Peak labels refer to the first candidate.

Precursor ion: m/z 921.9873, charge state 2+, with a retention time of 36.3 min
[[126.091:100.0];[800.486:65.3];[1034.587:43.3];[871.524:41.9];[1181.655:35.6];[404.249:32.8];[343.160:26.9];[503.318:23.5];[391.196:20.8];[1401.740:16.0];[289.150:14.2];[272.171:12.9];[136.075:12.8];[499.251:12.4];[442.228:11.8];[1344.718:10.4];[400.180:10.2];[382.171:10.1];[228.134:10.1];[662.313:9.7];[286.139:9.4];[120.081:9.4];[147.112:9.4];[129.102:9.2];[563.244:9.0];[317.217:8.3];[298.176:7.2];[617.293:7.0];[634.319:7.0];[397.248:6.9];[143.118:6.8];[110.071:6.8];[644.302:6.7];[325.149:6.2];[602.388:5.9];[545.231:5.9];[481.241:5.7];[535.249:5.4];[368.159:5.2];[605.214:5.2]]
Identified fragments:
147.112 → y1
317.217 → y3
404.249 → y4
503.318 → y5
602.388 → y6
800.486 → y8
871.524 → y9
1034.587 → y10
1181.655 → y11
1344.718 → y12
1401.740 → y13
442.228 → b4
499.251 → b5
662.313 → b6
481.241 → b5-H2O
644.302 → b6-H2O
129.102 → a2
634.319 → a6
228.134 → internal K[Acetyl]G
286.139 → internal DK[Acetyl]
298.176 → internal PTV
343.160 → internal GDK[Acetyl]
368.159 → internal GYF
391.196 → internal K[Acetyl]GY
400.180 → internal GDK[Acetyl]G
120.081 → immonium F
126.091 → immonium K(ac)-NH3
136.075 → immonium Y
143.118 → immonium K(ac)
Proposed peptides:
* VGDK[Acetyl]GYFYAPTVVSGLK (0.99)
Modifications: acetylation on K4
Precursor error: +2.0 ppm
Cleavages seen: 11 of 16

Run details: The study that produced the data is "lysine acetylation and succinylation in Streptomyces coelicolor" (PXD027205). Source species: Streptomyces coelicolor. Conditions of this sample: strain: M145; material: mycelium cells; medium: TSB with 50 mM glucose; time: log phase, 2 days. The proteins had been digested by trypsin. Measured on Q Exactive HF-X (HCD).